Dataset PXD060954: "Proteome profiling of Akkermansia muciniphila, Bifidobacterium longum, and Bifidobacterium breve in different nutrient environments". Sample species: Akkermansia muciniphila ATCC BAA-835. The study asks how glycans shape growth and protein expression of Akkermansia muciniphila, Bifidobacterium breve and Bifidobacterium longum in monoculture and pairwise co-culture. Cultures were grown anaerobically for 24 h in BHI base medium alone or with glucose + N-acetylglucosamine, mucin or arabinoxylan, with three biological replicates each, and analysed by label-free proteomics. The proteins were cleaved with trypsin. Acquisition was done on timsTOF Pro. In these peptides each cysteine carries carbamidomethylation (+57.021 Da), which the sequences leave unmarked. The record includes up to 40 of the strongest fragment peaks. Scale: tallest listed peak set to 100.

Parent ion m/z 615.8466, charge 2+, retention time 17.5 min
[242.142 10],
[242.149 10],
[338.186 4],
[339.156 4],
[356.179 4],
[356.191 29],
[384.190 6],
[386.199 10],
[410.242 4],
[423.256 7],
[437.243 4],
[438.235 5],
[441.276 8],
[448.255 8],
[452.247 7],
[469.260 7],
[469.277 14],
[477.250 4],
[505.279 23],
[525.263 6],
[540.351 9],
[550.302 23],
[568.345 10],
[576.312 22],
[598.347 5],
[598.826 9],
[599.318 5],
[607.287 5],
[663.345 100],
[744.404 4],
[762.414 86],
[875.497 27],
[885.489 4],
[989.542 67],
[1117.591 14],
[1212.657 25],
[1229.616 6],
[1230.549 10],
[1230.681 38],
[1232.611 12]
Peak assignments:
y4+: 448.255
y5+: 505.279
y6+: 576.312
y7+: 663.345
y8+: 762.414
y9+: 875.497
y10+: 989.542
y11+: 1117.591
b2+: 242.149
b3+: 356.191
b4+: 469.277
b5+: 568.345
y8-H2O+: 744.404
y11-H2O++: 550.302
b3-H2O+: 338.186
b4-NH3+: 452.247
a4+: 441.276
a5+: 540.351
precursor+: 1230.681
Interpretation: LQNLVSAGGLMK (prob. 99%)
Monoisotopic mass: 1229.6802 Da
Precursor error: -1.3 ppm
Explained intensity: 77%
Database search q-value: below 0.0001
Source protein: Uncharacterized protein (Amuc_0606, B2UPG6)
Species: Akkermansia muciniphila
Order taken from the database: G9-K12